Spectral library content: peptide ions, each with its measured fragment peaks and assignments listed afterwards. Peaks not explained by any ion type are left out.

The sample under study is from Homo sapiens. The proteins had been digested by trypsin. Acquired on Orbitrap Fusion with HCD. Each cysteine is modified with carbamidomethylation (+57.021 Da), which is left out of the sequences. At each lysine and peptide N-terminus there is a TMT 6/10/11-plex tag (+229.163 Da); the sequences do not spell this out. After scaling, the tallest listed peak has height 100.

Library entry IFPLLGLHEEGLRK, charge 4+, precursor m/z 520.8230
110.0713 8 imm. H
120.0807 6 imm. F
230.1701 10 whole tag
267.1080 1 internal-HE
308.1713 1 internal-GLH
315.2585 2 a1+
343.2541 10 b1+
351.7442 5 y4++
366.5467 18 y7+++
376.2755 12 y1+
404.2413 3 y8+++
416.2657 5 y5++
423.2487 7 y9+++
437.2131 1 internal-GLHE
460.9432 7 y10+++
462.3286 1 a2+
472.2713 3 y6-NH3++
480.7874 15 y6++
490.3226 74 b2+
515.3491 1 y2-NH3+
530.9898 1 y12+++
540.8017 3 y7-NH3++
549.3170 47 y7++
587.3758 4 b3+
605.8588 12 y8++
625.8569 3 y9-NH3++
634.3697 100 y9++
672.4645 8 a4+
681.9056 1 y10-H2O++
682.4010 4 y10-NH3++
685.4578 1 y4-NH3+
690.9120 53 y10++
700.4598 50 b4+
747.4545 8 y11++
785.5504 1 a5+
795.9818 4 y12++
813.5448 5 b5+
831.5261 2 y5+
870.5669 19 b6+
955.6542 2 a7+
960.5704 2 y6+
983.6490 4 b7+
Certainty: 0.99